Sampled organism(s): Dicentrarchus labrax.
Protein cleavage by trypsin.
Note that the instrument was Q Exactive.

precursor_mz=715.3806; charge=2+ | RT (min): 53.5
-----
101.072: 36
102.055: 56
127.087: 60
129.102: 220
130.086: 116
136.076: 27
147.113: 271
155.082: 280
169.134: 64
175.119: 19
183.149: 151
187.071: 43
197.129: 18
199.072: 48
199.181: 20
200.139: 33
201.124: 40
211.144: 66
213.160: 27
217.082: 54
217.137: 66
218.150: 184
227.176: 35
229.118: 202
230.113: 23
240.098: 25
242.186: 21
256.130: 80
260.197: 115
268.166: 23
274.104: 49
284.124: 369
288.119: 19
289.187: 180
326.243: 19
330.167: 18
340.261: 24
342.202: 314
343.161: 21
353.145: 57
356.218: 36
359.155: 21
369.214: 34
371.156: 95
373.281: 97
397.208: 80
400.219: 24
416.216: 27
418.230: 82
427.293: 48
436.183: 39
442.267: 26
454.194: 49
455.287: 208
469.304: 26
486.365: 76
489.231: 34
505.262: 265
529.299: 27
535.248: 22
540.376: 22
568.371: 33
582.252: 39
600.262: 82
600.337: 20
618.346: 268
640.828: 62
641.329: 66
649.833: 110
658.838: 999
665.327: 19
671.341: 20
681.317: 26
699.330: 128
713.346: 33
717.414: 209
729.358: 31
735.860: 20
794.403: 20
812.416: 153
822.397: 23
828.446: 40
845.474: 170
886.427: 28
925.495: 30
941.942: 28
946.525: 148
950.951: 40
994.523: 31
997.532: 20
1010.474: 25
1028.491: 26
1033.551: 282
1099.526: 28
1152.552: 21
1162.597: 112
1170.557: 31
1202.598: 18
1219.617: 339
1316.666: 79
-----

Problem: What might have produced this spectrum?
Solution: IPGESTQVLSEAAK
P(correct): 99%

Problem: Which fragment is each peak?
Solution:
mz,ion
101.07,Q immonium
102.06,E immonium
127.09,internal PG-28
129.10,y1-18
130.09,y1-17
147.11,y1
155.08,internal PG
183.15,a2
187.07,internal GE
199.07,internal ES-18
200.14,y2-18
201.12,y2-17
211.14,b2
213.16,internal VL
217.08,internal ES
218.15,y2
230.11,internal TQ
268.17,b3
274.10,internal GES
284.12,internal PGE
288.12,internal SEA
289.19,y3
330.17,internal LSE
359.16,internal SEAA
369.21,a4
371.16,internal PGES
397.21,b4
400.22,y4-18
416.22,internal STQV
418.23,y4
442.27,internal TQVL
505.26,y5
600.26,internal PGESTQ
600.34,y6-18
618.35,y6
649.83,y13-18(2+)
658.84,y13(2+)
713.35,b7
717.41,y7
794.40,b8-18
812.42,b8
828.45,y8-17
845.47,y8
925.50,b9
946.53,y9
994.52,b10-18
1033.55,y10
1162.60,y11
1202.60,y12-17
1219.62,y12
1316.67,y13

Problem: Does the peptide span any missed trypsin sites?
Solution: No, none.

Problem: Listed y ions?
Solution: y1, y2, y3, y4, y5, y6, y7, y8, y9, y10, y11, y12 and y13.

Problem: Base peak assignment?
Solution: Ion: y13(2+). m/z: 658.838. Corresponds to the last 13 residues (PGESTQVLSEAAK), charge 2+.

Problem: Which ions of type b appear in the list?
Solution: b2, b3, b4, b7, b8 and b9.